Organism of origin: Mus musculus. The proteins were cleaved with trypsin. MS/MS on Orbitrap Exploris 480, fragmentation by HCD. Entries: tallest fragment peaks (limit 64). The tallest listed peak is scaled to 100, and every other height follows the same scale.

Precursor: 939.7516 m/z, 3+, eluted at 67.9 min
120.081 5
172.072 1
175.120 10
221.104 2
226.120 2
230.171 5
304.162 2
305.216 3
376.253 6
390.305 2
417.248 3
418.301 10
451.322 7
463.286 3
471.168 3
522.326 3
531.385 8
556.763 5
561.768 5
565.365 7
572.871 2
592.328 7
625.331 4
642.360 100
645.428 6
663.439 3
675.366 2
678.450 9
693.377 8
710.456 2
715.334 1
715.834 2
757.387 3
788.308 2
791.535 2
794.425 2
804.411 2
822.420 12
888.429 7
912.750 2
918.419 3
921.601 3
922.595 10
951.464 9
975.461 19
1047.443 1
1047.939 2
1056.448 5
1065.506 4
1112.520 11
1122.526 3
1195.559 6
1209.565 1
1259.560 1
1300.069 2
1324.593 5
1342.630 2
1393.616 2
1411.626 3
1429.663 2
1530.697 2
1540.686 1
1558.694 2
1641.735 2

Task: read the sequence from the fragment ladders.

A precursor at m/z 939.7516 with charge 3+ means a neutral mass of 2816.233 Da.

y ladder as read from the C-terminus, with water plus a proton (19.018) as the base:
y1 175.120: +156.102 = R
y2 304.162: +129.042 = E
y3 417.248: +113.086 = L/I
y5 642.360: +225.112 = a gap that fits P + Q (order open)
y6 757.387: +115.027 = D
y7 888.429: +131.042 = M
y8 975.461: +87.032 = S
y9 1112.520: +137.059 = H
y10 1259.560: +147.040 = M(+15.99)
Mass difference, last y ion to MH+: 1557.68 = unidentified residues

The b series is read from the N-terminus and starts from a proton (1.007):
b1 376.253: +375.246 = A with the terminal +304.21
b2 463.286: +87.033 = S
b3 592.328: +129.042 = E
b4 693.377: +101.049 = T
b5 822.420: +129.043 = E
b6 951.464: +129.044 = E
b7 1065.506: +114.042 = N
b8 1122.526: +57.020 = G
b9 1209.565: +87.039 = S
b10 1324.593: +115.028 = D
b11 1411.626: +87.033 = S
b12 1558.694: +147.068 = F

These steps get as far as (tmtpro)-ASETEENGSDSFM(ox)HSMD<225.112>LER, leaving the gaps open. Any L could be I.

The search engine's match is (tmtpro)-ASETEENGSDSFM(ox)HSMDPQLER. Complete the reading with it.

- PQ: calculated 225.111, observed 225.112
Total: 2816.219 Da calculated, 2816.233 Da from the precursor.

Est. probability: 0.99
Labelled peaks: 120.081 F immonium, 172.072 int NG, 175.120 y1, 226.120 int PQ, 304.162 y2, 305.216 intact tag, 376.253 b1, 417.248 y3, 463.286 b2, 471.168 int HSMD, 556.763 y9^2+, 592.328 b3, 625.331 y5-NH3, 642.360 y5, 675.366 b4-H2O, 693.377 b4, 757.387 y6, 794.425 a5, 804.411 b5-H2O, 822.420 b5, 888.429 y7, 918.419 p-CH4SO^3+, 951.464 b6, 975.461 y8, 1065.506 b7, 1112.520 y9, 1122.526 b8, 1195.559 y10-CH4SO, 1209.565 b9, 1259.560 y10, 1324.593 b10, 1342.630 y11-CH4SO, 1393.616 b11-H2O, 1411.626 b11, 1429.663 y12-CH4SO, 1530.697 a12, 1540.686 b12-H2O, 1558.694 b12, 1641.735 b13-CH4SO